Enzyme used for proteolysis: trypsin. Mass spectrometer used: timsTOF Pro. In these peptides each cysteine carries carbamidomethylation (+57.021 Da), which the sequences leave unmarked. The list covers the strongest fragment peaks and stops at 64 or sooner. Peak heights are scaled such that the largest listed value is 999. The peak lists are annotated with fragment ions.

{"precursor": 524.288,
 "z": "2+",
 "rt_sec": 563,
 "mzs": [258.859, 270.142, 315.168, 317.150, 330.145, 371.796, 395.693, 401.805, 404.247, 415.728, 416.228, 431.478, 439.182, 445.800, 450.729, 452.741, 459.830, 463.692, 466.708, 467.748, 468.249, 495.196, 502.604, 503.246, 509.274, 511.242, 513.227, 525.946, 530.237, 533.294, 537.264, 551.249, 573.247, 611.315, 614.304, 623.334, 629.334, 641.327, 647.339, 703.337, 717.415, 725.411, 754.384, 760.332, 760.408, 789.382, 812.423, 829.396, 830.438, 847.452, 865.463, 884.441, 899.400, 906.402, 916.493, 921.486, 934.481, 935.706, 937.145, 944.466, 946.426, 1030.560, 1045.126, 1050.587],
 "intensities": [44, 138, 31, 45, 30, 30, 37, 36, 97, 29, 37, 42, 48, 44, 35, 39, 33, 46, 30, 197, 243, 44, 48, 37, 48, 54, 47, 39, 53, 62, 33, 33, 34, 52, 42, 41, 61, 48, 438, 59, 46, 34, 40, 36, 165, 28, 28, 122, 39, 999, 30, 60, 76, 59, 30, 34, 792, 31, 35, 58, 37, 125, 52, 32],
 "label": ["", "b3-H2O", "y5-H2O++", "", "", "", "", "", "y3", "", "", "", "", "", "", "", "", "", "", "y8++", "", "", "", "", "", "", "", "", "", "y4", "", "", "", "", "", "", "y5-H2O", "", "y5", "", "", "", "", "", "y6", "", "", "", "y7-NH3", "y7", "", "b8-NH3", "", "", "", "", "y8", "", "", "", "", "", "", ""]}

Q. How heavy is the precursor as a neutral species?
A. The calculation (m/z − 1.00728) × 2 returns 1046.561 Da.

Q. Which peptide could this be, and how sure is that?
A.
  ISSLNEKEK (prob. 0.99)